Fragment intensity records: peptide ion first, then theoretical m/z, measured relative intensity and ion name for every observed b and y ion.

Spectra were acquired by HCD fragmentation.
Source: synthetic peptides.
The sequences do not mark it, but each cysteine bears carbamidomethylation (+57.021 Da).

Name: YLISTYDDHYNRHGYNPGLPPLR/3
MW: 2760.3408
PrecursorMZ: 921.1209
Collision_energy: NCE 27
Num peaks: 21
175.119 21 y1
277.155 100 b2
390.239 21 b3
482.309 16 y4
745.902 11 y13 2+
749.467 21 y7
827.434 21 y14 2+
839.884 11 b13 2+
856.409 16 b7
863.510 11 y8
895.964 53 y15 2+
953.477 37 y16 2+
971.436 11 b8
1006.948 21 b16 2+
1010.990 26 y17 2+
1083.595 11 y10
1092.522 32 y18 2+
1140.527 21 b19 2+
1143.046 26 y19 2+
1186.562 95 y20 2+
1243.104 58 y21 2+

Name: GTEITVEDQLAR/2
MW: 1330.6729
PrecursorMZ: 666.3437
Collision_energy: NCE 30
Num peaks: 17
159.076 9 b2
175.119 10 y1
246.156 8 y2
288.119 28 b3
359.240 2 y3
401.203 6 b4
466.246 3 y8 2+
487.299 11 y4
502.251 5 b5
587.309 1 y10 2+
602.326 18 y5
731.368 52 y6
830.437 43 y7
931.484 100 y8
1044.568 19 y9
1086.531 1 b10
1173.611 5 y10

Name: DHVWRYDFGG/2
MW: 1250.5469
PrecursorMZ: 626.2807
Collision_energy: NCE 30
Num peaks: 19
133.061 4 y2
253.093 100 b2
280.129 6 y3
347.675 2 b5 2+
352.162 31 b3
429.206 4 b6 2+
486.720 28 b7 2+
538.241 1 b4
558.219 1 y5
560.254 8 b8 2+
568.767 16 y9 2+
588.765 7 b9 2+
694.342 3 b5
714.321 9 y6
857.405 4 b6
900.400 58 y7
972.432 9 b7
999.468 55 y8
1119.501 1 b8

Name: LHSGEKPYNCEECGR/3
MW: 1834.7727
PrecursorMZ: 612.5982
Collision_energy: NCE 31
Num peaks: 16
251.150 48 b2
338.182 4 b3
392.171 5 y3
405.647 1 y6 2+
521.214 6 y4
524.246 1 b5
592.727 7 y9 2+
650.256 6 y5
656.774 9 y10 2+
749.806 16 y12 2+
793.322 100 y13 2+
810.287 12 y6
861.852 5 y14 2+
924.330 10 y7
1087.393 5 y8
1184.446 36 y9